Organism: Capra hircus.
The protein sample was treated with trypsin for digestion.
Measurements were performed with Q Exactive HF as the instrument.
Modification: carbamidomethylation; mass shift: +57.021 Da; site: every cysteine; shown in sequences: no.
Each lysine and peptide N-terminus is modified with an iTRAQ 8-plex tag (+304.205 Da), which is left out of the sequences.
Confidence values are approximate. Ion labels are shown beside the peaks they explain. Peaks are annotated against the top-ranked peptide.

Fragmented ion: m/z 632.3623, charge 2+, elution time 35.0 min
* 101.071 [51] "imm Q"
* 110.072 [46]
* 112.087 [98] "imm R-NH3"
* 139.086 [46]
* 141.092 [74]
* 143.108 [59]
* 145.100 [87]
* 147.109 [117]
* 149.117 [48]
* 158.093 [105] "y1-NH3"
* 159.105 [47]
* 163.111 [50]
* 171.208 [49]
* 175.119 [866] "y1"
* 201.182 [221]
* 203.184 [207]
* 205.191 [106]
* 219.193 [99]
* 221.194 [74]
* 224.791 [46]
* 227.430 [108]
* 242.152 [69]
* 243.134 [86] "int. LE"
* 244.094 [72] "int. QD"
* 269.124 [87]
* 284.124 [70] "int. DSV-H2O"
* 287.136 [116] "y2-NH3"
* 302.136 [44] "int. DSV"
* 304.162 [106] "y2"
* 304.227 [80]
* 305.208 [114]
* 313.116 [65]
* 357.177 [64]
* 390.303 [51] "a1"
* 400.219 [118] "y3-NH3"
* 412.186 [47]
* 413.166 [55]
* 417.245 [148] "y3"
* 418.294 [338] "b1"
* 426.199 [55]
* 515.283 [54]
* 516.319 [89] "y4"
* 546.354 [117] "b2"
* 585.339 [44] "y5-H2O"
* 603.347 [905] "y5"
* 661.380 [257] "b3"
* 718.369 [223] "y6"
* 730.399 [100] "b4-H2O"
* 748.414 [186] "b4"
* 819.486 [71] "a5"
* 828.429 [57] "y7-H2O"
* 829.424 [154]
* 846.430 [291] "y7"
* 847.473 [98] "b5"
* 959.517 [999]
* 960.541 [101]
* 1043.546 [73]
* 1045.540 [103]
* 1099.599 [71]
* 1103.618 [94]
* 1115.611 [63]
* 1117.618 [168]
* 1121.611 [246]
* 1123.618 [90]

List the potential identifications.
LQDSVLER
Est. probability: 0.99

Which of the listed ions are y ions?
y1, y2, y3, y4, y5, y6 and y7.